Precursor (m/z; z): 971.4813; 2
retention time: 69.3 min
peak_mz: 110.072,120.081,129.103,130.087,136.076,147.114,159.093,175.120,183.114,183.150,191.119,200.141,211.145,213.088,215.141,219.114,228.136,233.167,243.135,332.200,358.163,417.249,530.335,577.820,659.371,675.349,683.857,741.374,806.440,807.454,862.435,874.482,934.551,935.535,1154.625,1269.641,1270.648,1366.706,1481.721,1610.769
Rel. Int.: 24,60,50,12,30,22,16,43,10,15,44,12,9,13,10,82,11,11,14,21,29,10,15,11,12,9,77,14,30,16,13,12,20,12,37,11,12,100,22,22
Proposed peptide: AFIEDPDGYKFELIER, probability 35%; AFIEDPDGYKFEILER, probability 30%; AFIEDPDGYKFELLER, probability 30%
These differ only by I and L, which have the same mass.
Measured neutral mass: 1940.948 Da
Matched peaks, assuming the first: y(1) +R (175.12) | y(3) +IE (417.25) | y(4) +L (530.34) | y(5) +E (659.37) | y(6) +F (806.44) | y(7) +K (934.55) | y(9) +GY (1154.63) | y(9) 2+ (577.82) | y(10) +D (1269.64) | y(11) +P (1366.71) | y(11) 2+ (683.86) | y(12) +D (1481.72) | y(12) 2+ (741.37) | y(13) +E (1610.77) | y(14) 2+ +I (862.44) | b(2) +AF (219.11) | b(3) +I (332.20) | y(11)-NH3 2+ (675.35) | a(2) (191.12) | int. DP (213.09) | int. IE-CO (215.14) | int. IE (243.14) | int. IED (358.16) | imm F (120.08) | imm Y (136.08) | y(10) iso1 (1270.65)

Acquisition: The protease used was trypsin. The data were collected using HCD fragmentation.